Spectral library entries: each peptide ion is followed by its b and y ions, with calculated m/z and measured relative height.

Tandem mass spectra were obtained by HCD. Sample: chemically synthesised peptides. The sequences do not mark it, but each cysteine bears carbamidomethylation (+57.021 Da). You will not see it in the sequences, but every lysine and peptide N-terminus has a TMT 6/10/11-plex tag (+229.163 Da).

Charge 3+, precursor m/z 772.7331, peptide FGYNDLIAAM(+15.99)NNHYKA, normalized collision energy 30
374.221 40 y4^2
377.239 15 b1
431.243 15 y5^2
434.260 10 b2
447.313 70 y2
488.264 20 y6^2
561.782 25 y7^2
597.300 35 y8^2
610.376 100 y3
632.819 25 y9^2
689.361 5 y10^2
711.366 10 b4
745.903 15 y11^2
747.435 50 y4
826.393 95 b5
853.912 15 b13^2
861.478 20 y5
935.443 5 b14^2
939.477 85 b6
970.480 5 y15^2
975.521 25 y6
1052.561 40 b7
1122.556 10 y7
1123.599 30 b8
1193.594 5 y8
1194.636 25 b9
1264.631 10 y9

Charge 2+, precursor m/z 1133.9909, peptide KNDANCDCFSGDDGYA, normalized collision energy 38
253.118 16 y2
310.140 2 y3
587.428 41 b1
701.471 20 b2
718.837 95 b8^2
792.371 25 b9^2
816.498 100 b3
835.887 16 b10^2
864.398 9 b11^2
887.535 16 b4
921.911 27 b12^2
979.425 25 b13^2
1001.578 30 b5
1007.935 14 b14^2
1161.609 5 b6
1276.636 36 b7
1436.666 5 b8
1583.735 2 b9

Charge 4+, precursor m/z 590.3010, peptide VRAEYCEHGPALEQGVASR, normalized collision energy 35
175.119 23 y1
262.151 8 y2
333.188 24 y3
343.213 5 b4^2
425.543 38 b8^3
432.257 13 y4
444.550 81 b9^3
476.901 44 b10^3
489.278 72 y5
500.580 94 b11^3
504.760 9 b6^2
514.280 7 y10^2
538.275 12 b12^3
542.791 3 y11^2
569.282 59 b7^2
581.289 25 b13^3
617.337 65 y6
623.975 5 b14^3
637.811 50 b8^2
642.982 4 b15^3
666.322 100 b9^2
714.848 13 b10^2
746.379 64 y7
750.367 33 b11^2
806.909 10 b12^2
859.463 35 y8
871.430 12 b13^2
930.500 22 y9
1008.513 3 b6
1027.553 12 y10
1084.575 7 y11
1137.556 19 b7
1274.615 3 b8

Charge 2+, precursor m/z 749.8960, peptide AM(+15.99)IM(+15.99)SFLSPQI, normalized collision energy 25
260.160 5 y2
357.213 100 y3
444.245 19 y4
557.329 2 y5
561.327 2 b3
708.362 3 b4
795.394 3 b5
942.463 9 b6
1055.547 23 b7
1142.579 66 b8

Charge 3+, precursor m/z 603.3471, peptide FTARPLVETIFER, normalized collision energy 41
175.119 100 y1
226.119 4 y3^2
304.162 8 y2
353.216 22 b4^2
377.239 20 b1
401.742 2 b5^2
451.230 15 y3
458.284 7 b6^2
478.286 32 b2
507.819 10 b7^2
549.323 27 b3
552.308 2 y9^2
564.314 11 y4
572.340 38 b8^2
622.864 56 b9^2
630.359 2 y10^2
665.362 37 y5
679.406 22 b10^2
705.424 2 b4
716.401 9 y12^2
752.940 8 b11^2
794.404 38 y6
817.461 11 b12^2
893.473 29 y7
1006.557 12 y8
1103.609 56 y9
1143.672 3 b8
1244.720 5 b9
1357.804 2 b10